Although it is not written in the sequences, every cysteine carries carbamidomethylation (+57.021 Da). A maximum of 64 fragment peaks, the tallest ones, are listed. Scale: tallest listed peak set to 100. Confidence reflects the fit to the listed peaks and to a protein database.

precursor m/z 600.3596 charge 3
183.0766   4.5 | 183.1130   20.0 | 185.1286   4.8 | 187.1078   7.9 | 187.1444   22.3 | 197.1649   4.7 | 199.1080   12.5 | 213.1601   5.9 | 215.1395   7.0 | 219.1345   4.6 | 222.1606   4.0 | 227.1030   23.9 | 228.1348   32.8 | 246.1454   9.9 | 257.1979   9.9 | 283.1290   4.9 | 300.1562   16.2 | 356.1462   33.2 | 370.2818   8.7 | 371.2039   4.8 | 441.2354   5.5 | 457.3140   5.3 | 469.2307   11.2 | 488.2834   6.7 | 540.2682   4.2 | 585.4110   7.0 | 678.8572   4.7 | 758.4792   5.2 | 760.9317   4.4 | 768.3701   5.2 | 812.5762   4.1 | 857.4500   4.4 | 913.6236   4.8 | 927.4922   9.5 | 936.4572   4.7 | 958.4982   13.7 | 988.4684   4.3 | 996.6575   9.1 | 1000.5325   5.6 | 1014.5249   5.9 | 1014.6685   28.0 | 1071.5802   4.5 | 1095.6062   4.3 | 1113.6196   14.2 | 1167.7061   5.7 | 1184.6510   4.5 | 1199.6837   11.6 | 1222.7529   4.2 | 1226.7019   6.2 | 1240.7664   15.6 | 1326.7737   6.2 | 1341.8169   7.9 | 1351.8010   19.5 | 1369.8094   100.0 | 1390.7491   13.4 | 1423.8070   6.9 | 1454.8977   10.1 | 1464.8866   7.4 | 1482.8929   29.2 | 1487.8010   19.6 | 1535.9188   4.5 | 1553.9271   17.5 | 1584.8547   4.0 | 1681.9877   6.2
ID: KKISKKVTTPEEIAQV [near certain, 99%]
Elemental formula: C80H143N21O25; Monoisotopic mass: 1798.0564 Da; Error: +0.3 ppm; Share of listed intensity explained: 62%; Backbone bonds with an ion: 12 of 15; Protein match: Chaperonin homolog Hsp-60, mitochondrial (hsp-60, P50140); Species: Caenorhabditis elegans; Observed mass: 1798.057 Da; Residues whose order the peaks leave open: K6-V7, P10-E11
Matched peaks: 185.1286: int. IA, 199.1080: int. TP, 227.1030: int. PE, 228.1348: y2-18, 246.1454: y2, 257.1979: b2, 300.1562: y3-17, 356.1462: int. PEE, 370.2818: b3, 457.3140: b4, 469.2307: int. PEEI, 540.2682: int. PEEIA, 585.4110: b5, 812.5762: b7, 913.6236: b8, 996.6575: b9-18, 1014.6685: b9, 1222.7529: b11-18, 1240.7664: b11, 1341.8169: a12, 1351.8010: b12-18, 1369.8094: b12, 1454.8977: a13, 1464.8866: b13-18, 1482.8929: b13, 1535.9188: b14-18, 1553.9271: b14, 1681.9877: b15

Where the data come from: The origin of the sample is Caenorhabditis elegans. Recorded for this sample: strain: syp-4::ha(ie29); gfp::cosa-1(meIs8); genotype: HA-tagged SYP-4, GFP-tagged COSA-1; material: meiotic nuclei from germline; time: young adult (48 hours after L1); medium: peptone-enriched nematode growth medium with E. coli OP50; treatment: bait: anti-HA antibody (SYP-4::HA); extract: anti-HA immunoprecipitation, in-gel digestion. enzyme=chymotrypsin.